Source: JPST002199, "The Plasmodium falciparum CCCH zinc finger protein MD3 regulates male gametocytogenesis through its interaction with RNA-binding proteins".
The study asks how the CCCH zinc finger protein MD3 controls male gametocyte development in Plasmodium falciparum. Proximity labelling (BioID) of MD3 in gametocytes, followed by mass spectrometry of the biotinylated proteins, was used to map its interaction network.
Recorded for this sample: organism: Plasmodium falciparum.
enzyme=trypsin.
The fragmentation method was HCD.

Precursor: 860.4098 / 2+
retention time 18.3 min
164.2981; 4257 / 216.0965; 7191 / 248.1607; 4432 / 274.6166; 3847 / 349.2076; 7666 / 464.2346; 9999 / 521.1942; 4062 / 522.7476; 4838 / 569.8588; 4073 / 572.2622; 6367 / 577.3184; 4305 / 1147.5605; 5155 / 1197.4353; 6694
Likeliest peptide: NTNDKNNDNIIDTTK
P(correct): 90%
Runners-up: none
Modifications: none; Formula: C68H114N22O30; Calculated mass: 1718.8071 Da; Precursor mass error: -1.2 ppm; Explained intensity: 62%; Cleavages seen: 6 of 14; Observed mass: 1718.805 Da
Peak labels: y(4) = 464.23, y(3) = 349.21, b(2) = 216.10, b(10) 2+ = 572.26, y(10) = 1147.56, y(2) = 248.16, y(5) = 577.32